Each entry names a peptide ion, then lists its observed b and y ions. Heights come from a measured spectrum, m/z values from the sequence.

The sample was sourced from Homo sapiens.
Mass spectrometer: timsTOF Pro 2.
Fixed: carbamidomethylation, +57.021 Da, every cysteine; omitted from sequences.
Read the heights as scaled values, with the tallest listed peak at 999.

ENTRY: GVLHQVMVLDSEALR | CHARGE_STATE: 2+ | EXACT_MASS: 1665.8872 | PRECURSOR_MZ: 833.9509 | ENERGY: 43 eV
ProductMz Intensity Ion
-----------------------------
407.240   999       b4+
535.299   620       b5+
634.367   400       b6+
902.494   210       y8+
1132.603  452       y10+
END

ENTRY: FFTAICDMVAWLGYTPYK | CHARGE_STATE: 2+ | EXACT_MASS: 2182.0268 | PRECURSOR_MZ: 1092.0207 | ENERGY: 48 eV
ProductMz Intensity Ion
-----------------------------
295.144   682       b2+
310.176   706       y2+
396.192   642       b3+
407.229   999       y3+
467.229   682       b4+
508.277   928       y4+
580.313   373       b5+
671.340   547       y5+
728.361   602       y6+
740.344   563       b6+
841.445   476       y7+
855.371   484       b7+
986.411   293       b8+
1027.525  317       y8+
1085.479  721       b9+
1098.562  270       y9+
1156.517  166       b10+
1197.630  254       y10+
1342.596  309       b11+
1443.698  214       y12+
1455.680  349       b12+
1512.701  729       b13+
1603.728  912       y13+
END

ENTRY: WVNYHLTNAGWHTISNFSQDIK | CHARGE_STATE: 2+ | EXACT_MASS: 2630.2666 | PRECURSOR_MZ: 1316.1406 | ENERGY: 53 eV
ProductMz Intensity Ion
-----------------------------
375.224   712       y3+
400.198   356       b3+
700.320   907       b5+
737.383   368       y6+
813.404   999       b6+
914.452   873       b7+
938.458   746       y8+
1028.495  919       b8+
1099.532  620       b9+
END

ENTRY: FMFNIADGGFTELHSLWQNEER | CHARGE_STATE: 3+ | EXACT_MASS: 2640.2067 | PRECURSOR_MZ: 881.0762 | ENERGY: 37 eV
ProductMz Intensity Ion
-----------------------------
279.116   266       b2+
304.162   158       y2+
426.185   299       b3+
531.254   255       y8++
540.228   208       b4+
547.247   66        y4+
599.784   374       y9++
653.312   365       b5+
656.326   280       y10++
675.306   205       y5+
724.349   188       b6+
771.371   205       y12++
839.376   183       b7+
844.905   299       y13++
861.385   269       y6+
873.416   252       y14++
901.926   410       y15++
953.419   94        b9+
959.440   927       y16++
974.469   136       y7+
994.958   999       y17++
1051.500  249       y18++
1061.501  133       y8+
1100.487  28        b10+
1108.522  783       y19++
1182.056  252       y20++
1198.560  196       y9+
END

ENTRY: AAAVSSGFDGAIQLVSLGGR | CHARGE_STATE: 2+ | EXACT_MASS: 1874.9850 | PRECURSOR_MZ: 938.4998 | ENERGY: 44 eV
ProductMz Intensity Ion
-----------------------------
214.119   449       b3+
289.162   594       y3+
313.187   796       b4+
400.219   521       b5+
402.246   622       y4+
487.251   739       b6+
489.278   688       y5+
544.273   586       b7+
588.346   398       y6+
701.430   753       y7+
806.368   637       b9+
829.489   999       y8+
863.389   145       b10+
934.427   398       b11+
942.573   224       y9+
1013.610  261       y10+
1047.510  355       b12+
1070.632  166       y11+
1175.569  340       b13+
1185.659  159       y12+
1332.727  239       y13+
1387.722  355       b15+
1389.749  333       y14+
1476.781  275       y15+
1563.812  348       y16+
END

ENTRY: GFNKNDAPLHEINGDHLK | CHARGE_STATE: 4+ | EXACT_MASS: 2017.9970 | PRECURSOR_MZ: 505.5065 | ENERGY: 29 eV
ProductMz Intensity Ion
-----------------------------
531.770   730       y9++
569.304   682       y5+
636.838   999       y11++
672.357   634       y12++
796.431   303       y7+
925.474   551       y8+
957.479   427       b9+
1458.734  62        y13+
END

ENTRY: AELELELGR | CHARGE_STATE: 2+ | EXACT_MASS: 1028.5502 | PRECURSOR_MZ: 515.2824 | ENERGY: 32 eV
ProductMz Intensity Ion
-----------------------------
314.171   390       b3+
345.224   175       y3+
443.214   185       b4+
474.267   160       y4+
556.298   45        b5+
587.351   691       y5+
716.394   298       y6+
829.478   999       y7+
958.520   179       y8+
END

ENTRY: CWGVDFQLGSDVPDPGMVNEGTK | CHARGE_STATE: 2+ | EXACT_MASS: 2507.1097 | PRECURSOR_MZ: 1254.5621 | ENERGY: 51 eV
ProductMz Intensity Ion
-----------------------------
503.207   999       b4+
548.267   644       y5+
932.451   612       y9+
1006.445  709       b8+
1063.467  301       b9+
1144.530  516       y11+
1265.526  741       b11+
1364.594  440       b12+
END

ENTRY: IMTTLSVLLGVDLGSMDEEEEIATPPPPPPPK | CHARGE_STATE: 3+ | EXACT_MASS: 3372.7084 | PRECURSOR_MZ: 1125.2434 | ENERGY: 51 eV
ProductMz Intensity Ion
-----------------------------
341.218   202       y3+
346.180   175       b3+
413.745   223       y8++
438.271   194       y4+
447.227   316       b4+
535.324   417       y5+
560.311   104       b5+
632.377   343       y6+
647.343   80        b6+
685.372   173       y13++
729.429   218       y7+
746.412   234       b7+
826.482   999       y8+
859.496   282       b8+
927.530   146       y9+
972.580   162       b9+
998.567   351       y10+
1009.475  226       y19++
1029.601  154       b10+
1111.651  159       y11+
1123.530  61        y21++
1128.670  144       b11+
1201.575  173       y23++
1240.694  109       y12+
1243.697  181       b12+
1258.117  218       y24++
1314.659  162       y25++
1356.781  24        b13+
END

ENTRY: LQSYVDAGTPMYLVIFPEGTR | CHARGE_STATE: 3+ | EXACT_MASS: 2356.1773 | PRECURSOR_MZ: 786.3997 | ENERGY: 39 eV
ProductMz Intensity Ion
-----------------------------
280.145   355       y5++
333.188   265       y3+
559.283   412       y5+
706.341   999       b6+
706.352   640       y6+
819.436   546       y7+
918.504   383       y8+
935.447   400       b9+
1031.588  171       y9+
1163.540  167       b11+
1194.652  228       y10+
1325.692  257       y11+
END

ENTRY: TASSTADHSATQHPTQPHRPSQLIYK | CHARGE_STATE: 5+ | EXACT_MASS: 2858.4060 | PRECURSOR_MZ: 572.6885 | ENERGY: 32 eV
ProductMz Intensity Ion
-----------------------------
310.176   475       y2+
423.260   958       y3+
619.854   899       y10++
683.883   999       y11++
1158.502  75        b12+
END